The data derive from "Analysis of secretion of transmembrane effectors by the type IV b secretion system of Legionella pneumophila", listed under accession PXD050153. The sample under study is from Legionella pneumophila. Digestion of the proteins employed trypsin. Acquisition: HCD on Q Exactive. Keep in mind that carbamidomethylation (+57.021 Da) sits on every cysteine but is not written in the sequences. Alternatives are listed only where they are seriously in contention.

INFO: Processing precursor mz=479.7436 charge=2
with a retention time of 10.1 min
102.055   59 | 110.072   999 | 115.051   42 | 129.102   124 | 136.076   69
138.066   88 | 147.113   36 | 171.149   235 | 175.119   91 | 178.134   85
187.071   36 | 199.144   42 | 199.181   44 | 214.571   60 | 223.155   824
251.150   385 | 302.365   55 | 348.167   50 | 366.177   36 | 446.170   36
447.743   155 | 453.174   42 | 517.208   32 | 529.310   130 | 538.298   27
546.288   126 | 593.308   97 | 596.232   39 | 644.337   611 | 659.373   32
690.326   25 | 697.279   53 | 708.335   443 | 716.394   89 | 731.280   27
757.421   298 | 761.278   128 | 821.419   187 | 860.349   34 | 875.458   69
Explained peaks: 175.119 (y(1)), 593.308 (y(5)), 708.335 (y(6)), 821.419 (y(7)), 251.150 (b(2)), 366.177 (b(3)), 529.310 (y(5)-CH4SO), 644.337 (y(6)-CH4SO), 690.326 (y(6)-H2O), 757.421 (y(7)-CH4SO), 348.167 (b(3)-H2O), 223.155 (a(2)), 447.743 (p-CH4SO++), 110.072 (imm H)
Best hit: HIDSIM[Oxidation]AR (very strong, 99%)
Formula: C39H67N13O13S; Calculated monoisotopic mass: 957.4702 Da; Mass error: +2.5 ppm; Intensity explained: 72%; Backbone bonds with an ion: 4 of 7; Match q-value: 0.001; From protein: Protoheme IX farnesyltransferase (cyoE, Q5ZYG0); Species: Legionella pneumophila